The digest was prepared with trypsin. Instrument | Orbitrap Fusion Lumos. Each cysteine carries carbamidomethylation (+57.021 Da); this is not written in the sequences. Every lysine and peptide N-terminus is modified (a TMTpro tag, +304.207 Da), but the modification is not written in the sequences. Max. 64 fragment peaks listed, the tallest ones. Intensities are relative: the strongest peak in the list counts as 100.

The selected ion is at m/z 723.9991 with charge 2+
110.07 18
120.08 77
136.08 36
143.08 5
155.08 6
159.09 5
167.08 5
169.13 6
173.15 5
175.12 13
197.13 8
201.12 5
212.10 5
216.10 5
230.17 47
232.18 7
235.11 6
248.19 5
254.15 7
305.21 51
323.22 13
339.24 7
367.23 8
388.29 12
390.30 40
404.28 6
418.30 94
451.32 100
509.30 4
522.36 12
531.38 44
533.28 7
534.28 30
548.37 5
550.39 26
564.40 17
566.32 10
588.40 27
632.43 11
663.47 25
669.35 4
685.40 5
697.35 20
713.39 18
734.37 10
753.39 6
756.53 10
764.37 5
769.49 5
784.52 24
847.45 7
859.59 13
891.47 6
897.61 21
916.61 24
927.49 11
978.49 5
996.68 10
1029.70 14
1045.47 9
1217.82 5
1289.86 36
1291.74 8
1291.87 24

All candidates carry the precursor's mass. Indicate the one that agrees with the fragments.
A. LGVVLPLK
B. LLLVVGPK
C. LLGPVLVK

C - LLGPVLVK. The number of matched b and y ions is 5 for A, 7 for B and 12 for C.

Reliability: 99%
What each peak is: 155.08 (GP internal) | 169.13 (PV-CO internal) | 197.13 (PV internal) | 254.15 (GPV internal) | 305.21 (whole tag) | 367.23 (LGPV internal) | 390.30 (a1+) | 418.30 (b1+) | 451.32 (y1+) | 531.38 (b2+) | 550.39 (y2+) | 588.40 (b3+) | 663.47 (y3+) | 756.53 (a5+) | 784.52 (b5+) | 859.59 (y5+) | 897.61 (b6+) | 916.61 (y6+) | 996.68 (b7+) | 1029.70 (y7+)